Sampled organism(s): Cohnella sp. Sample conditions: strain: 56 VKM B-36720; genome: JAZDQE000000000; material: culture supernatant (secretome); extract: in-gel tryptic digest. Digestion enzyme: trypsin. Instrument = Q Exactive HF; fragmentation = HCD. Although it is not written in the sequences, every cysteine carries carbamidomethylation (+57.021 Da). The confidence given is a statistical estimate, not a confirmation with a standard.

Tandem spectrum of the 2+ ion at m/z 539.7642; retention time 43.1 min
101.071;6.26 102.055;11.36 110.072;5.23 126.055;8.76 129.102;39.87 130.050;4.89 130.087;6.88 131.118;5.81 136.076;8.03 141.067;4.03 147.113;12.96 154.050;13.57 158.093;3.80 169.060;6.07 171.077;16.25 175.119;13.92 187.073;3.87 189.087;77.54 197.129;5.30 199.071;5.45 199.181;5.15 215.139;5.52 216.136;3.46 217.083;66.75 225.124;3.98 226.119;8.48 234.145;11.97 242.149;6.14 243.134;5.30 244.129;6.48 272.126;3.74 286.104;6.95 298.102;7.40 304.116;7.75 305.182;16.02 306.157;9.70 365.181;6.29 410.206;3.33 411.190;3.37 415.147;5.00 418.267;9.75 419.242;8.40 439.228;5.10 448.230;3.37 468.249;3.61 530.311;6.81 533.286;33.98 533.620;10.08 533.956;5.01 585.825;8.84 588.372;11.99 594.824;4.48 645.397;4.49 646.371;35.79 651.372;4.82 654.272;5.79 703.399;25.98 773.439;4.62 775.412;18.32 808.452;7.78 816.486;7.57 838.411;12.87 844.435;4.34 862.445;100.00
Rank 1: SESELNLMR
Est. probability: 99%
Also possible: none found
Modifications: none | Error: +1.3 ppm | Explained intensity: 53% | Bonds covered: 7 of 8 | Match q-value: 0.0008 | Protein: Methionine aminopeptidase (map, A0ABT6T9B9) | Protein positions: 6-14 | Observed mass: 1077.514 Da | Order not shown by the fragments: S1-E2
Peak identities: 175.119 -> y1, 306.157 -> y2, 419.242 -> y3, 533.286 -> y4, 646.371 -> y5, 775.412 -> y6, 862.445 -> y7, 217.083 -> b2, 304.116 -> b3, 158.093 -> y1-17, 844.435 -> y7-18, 199.071 -> b2-18, 286.104 -> b3-18, 415.147 -> b4-18, 189.087 -> a2, 215.139 -> internal EL-28, 225.124 -> internal EL-18, 243.134 -> internal EL, 102.055 -> imm E